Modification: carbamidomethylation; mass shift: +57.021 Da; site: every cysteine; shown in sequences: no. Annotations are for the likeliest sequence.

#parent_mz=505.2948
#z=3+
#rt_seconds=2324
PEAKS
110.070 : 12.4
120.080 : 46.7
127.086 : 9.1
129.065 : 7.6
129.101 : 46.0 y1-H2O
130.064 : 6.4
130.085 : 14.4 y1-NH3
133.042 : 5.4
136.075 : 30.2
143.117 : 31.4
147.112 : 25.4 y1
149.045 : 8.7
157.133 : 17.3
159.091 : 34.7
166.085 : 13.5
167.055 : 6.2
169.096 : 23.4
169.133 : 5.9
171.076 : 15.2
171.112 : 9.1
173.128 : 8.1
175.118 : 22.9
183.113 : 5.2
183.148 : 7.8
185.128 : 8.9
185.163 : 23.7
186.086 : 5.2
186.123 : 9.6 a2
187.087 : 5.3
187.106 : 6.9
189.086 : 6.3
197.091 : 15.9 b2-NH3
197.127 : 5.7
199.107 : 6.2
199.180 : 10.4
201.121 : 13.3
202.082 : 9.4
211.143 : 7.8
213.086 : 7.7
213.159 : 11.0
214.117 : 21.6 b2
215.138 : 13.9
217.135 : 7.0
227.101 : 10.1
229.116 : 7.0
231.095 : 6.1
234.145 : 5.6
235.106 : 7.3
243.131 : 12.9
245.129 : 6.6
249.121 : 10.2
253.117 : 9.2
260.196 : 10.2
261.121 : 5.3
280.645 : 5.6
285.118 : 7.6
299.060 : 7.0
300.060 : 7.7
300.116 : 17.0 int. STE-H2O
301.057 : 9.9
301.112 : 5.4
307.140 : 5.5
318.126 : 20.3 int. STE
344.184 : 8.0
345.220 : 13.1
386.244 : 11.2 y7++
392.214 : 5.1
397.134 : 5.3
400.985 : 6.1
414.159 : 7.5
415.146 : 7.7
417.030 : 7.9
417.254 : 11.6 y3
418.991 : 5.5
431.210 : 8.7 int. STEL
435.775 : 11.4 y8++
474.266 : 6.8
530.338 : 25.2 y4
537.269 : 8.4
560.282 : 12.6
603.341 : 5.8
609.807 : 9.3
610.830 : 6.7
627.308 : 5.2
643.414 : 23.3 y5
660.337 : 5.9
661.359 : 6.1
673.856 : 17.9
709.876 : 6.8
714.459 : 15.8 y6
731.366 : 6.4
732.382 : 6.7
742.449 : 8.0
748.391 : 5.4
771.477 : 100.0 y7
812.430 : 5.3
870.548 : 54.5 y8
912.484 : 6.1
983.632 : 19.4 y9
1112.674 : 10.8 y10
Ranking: {"VNSTELVGALINRK": "almost certain"}
PTMs: none
Precursor mass error: +0.1 ppm
Bond coverage: 10 of 13

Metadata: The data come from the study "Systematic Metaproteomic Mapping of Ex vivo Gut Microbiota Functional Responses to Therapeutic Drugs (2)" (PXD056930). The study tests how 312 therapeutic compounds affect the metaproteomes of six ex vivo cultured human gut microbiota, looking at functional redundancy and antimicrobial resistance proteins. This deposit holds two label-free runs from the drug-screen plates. Sample details: organism: human gut metagenome; material: feces (ex vivo cultured gut microbiota). Proteolysis was carried out with trypsin. Note that the data were acquired on Orbitrap Exploris 480 with HCD fragmentation.